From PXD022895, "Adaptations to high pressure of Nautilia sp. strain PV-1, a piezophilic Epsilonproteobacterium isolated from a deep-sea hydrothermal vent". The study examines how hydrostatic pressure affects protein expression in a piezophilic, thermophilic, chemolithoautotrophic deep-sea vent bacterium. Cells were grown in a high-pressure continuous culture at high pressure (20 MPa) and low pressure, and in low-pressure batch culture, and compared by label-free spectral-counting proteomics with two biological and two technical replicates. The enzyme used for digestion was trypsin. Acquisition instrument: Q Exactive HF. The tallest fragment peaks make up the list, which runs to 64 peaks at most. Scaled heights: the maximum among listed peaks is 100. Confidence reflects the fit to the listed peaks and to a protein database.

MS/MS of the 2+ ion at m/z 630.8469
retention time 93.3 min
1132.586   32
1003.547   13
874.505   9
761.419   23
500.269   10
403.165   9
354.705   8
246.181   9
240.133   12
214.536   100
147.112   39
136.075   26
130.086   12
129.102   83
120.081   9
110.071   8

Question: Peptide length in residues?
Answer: The peptide has 10 residues.

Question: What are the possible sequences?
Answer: {"KEEILEC[+57.0215]LVK": "99%"}

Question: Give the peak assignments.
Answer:
129.102,y1-H2O
130.086,y1-NH3
147.112,y1
240.133,b2-H2O
246.181,y2
403.165,internal LEC[+57.0215]
500.269,b4
761.419,y6
874.505,y7
1003.547,y8
1132.586,y9

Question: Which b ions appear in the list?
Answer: b4.

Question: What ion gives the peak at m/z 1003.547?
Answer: m/z 1003.547 is assigned as y8, that is, the last 8 residues (EILECLVK), charge 1+.

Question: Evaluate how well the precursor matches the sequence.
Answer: theoretical_mz=630.8470; error=-0.2 ppm.